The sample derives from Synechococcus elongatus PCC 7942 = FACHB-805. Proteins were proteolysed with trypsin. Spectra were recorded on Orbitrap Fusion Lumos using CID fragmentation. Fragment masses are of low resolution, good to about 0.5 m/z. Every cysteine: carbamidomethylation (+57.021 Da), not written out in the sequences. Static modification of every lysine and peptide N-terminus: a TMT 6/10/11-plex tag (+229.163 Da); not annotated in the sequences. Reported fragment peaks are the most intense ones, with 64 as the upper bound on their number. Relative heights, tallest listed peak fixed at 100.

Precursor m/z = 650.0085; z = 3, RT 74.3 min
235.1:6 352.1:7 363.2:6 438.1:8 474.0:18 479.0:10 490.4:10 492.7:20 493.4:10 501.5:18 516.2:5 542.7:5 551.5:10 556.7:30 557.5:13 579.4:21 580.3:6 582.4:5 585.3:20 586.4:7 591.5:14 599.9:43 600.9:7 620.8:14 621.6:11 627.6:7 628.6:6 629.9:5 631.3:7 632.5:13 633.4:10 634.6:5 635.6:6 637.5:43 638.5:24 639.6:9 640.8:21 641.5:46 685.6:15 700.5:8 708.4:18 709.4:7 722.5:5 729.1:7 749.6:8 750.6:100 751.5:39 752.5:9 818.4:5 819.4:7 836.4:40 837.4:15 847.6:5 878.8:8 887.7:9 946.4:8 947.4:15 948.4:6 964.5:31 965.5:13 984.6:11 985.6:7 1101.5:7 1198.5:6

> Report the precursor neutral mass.
That works out to 1947.004 Da: (m/z − 1.00728) × 3.

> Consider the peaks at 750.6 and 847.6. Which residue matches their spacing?
The peaks are 97.0 apart, matching proline (P) with residue mass 97.1.

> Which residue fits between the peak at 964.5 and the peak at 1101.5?
That is a gap of 137.0, so it matches histidine (H) (residue mass 137.1).

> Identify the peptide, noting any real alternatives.
FIFLPHQQESSTER
Match confidence: firm

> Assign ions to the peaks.
750.6	b4+
599.9	y10++
637.5	b3+
836.4	y7+
751.5	b4+ isotope
964.5	y8+
556.7	b7++
638.5	b3+ isotope
579.4	y5+
708.4	y6+
474.0	y8-H2O++
837.4	y7+ isotope
947.4	y8-NH3+
685.6	b9++
620.8	b8++
965.5	y8+ isotope
984.6	b6+
551.5	y9++
490.4	b2+
887.7	b13++
438.1	y11+++
729.1	b10++
709.4	y6+ isotope
819.4	y7-NH3+
985.6	b6+ isotope
1101.5	y9+
1198.5	y10+
580.3	y5+ isotope
948.4	y8-NH3+ isotope
722.5	a4+
847.6	b5+

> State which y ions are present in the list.
y5, y6, y7, y8, y9, y10 and y11.

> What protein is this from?
Multicomponent Na+:H+ antiporter subunit D (Synpcc7942_1473, Q31N66), residues 381 to 394 (not unique: other genes encoding it, 1).

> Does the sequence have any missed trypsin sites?
Count: 0.